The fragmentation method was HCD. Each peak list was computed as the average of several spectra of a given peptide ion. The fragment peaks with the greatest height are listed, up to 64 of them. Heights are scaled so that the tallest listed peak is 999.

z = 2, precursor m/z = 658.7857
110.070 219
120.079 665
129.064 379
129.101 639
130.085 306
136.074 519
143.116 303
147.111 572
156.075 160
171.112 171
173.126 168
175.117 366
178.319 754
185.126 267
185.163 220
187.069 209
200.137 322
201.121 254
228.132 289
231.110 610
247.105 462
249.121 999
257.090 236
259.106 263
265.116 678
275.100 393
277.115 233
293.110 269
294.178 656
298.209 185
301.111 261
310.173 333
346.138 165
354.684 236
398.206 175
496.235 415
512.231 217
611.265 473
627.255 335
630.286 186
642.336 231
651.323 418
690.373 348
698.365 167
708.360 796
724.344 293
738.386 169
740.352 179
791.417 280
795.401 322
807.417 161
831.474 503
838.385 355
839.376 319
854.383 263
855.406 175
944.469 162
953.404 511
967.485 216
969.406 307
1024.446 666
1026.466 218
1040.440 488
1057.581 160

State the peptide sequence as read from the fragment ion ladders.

The precursor appears at m/z 658.7857 with charge 2+; its neutral mass is 1315.557 Da.

y series, read from the C-terminus, starting from water plus a proton (19.018):
y1 147.111: +128.093 = K
y2 294.178: +147.067 = F
y4 496.235: +202.057 = a gap, perhaps D + S
y5 611.265: +115.030 = D
y6 724.344: +113.079 = L/I
y7 838.385: +114.041 = N
y8 953.404: +115.019 = D
y9 1024.446: +71.042 = A
Last y ion to whole peptide (MH+): 292.12 = a gap, perhaps E + Y

These singly charged ions give only part of the sequence: {292.12}ADNLD{202.057}FK. Any L could be I.

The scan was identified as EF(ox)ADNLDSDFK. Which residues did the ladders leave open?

292.12 = EF(ox) (calculated 292.106)
202.057 = SD (calculated 202.059)
The whole peptide comes to 1315.557 Da, against 1315.557 measured.

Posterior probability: 0.99
Fragment ions: Imm-F (120.08), y1-18 (129.10), y1-17 (130.09), y1 (147.11), a2 (265.12), b2-18 (275.10), b2 (293.11), y2 (294.18), internal-ADN (301.11), b3-18 (346.14), y4 (496.24), y5 (611.27), y6 (724.34), y7 (838.39), y7+i (839.38), y8 (953.40), y9 (1024.45)